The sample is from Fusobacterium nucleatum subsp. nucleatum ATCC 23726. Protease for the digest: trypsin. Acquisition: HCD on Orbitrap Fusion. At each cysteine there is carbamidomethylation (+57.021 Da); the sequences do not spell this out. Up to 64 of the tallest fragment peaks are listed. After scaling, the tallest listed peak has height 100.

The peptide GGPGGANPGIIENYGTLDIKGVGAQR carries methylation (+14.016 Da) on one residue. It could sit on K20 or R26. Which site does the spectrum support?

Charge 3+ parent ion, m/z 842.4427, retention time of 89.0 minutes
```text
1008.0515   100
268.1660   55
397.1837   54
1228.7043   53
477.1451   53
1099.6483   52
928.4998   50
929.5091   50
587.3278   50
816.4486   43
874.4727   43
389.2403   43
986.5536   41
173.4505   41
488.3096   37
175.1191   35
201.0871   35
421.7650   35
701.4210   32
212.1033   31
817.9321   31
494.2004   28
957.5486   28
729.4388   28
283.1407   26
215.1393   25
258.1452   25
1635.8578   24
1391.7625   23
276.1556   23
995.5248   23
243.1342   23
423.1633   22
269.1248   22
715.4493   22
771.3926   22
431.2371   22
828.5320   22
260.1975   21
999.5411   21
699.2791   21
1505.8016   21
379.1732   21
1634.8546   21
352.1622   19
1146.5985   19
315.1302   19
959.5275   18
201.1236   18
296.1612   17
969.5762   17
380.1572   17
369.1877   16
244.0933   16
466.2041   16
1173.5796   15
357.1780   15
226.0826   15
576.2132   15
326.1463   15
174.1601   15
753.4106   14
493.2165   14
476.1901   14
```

Localized to K20: GGPGGANPGIIENYGTLDIK[+14.0157]GVGAQR. Localization to K20 is in line with y1 at 175.1191, y4 at 431.2371 and y6 at 587.3278; localization to R26 is not.

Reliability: very likely
Ions assigned: [(175.1191, "y1"), (212.1033, "b3"), (268.1660, "internal PGI"), (269.1248, "b4"), (283.1407, "internal ANP"), (326.1463, "b5"), (357.1780, "internal IEN"), (369.1877, "a6"), (379.1732, "b6-H2O"), (397.1837, "b6"), (421.7650, "y8^2+"), (431.2371, "y4"), (493.2165, "b7-H2O"), (494.2004, "b7-NH3"), (587.3278, "y6"), (729.4388, "y7"), (753.4106, "y14^2+"), (817.9321, "y15^2+"), (874.4727, "y16^2+"), (957.5486, "y9"), (959.5275, "y18^2+"), (999.5411, "y19-NH3^2+"), (1008.0515, "y19^2+"), (1228.7043, "y12"), (1391.7625, "y13"), (1505.8016, "y14"), (1634.8546, "y15"), (1635.8578, "y15 13C")]